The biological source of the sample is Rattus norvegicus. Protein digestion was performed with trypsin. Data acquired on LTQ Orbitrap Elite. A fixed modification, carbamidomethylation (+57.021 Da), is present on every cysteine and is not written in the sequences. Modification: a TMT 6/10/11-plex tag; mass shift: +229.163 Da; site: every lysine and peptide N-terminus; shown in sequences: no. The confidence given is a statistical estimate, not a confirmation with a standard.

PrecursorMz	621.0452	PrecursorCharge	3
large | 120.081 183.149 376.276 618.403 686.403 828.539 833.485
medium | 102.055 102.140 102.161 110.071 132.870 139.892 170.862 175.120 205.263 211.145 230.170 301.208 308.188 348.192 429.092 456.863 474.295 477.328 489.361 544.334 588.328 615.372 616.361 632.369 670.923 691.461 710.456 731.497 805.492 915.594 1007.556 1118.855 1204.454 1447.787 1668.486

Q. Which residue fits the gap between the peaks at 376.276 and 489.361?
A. The two peaks differ by 113.085; this matches leucine or isoleucine (L/I), residue mass 113.084.

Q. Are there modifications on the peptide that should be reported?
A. No, nothing to report.

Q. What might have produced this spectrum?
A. VNTAAFLSPLELK
Estimated probability: 0.99

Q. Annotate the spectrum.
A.
imm E	102.055
imm F	120.081
internal-PL-CO	183.149
internal-PL	211.145
cleaved tag	230.170
internal-FLS	348.192
y1	376.276
y2	489.361
b3	544.334
b4	615.372
y3	618.403
b5	686.403
y4	731.497
y5	828.539
b6	833.485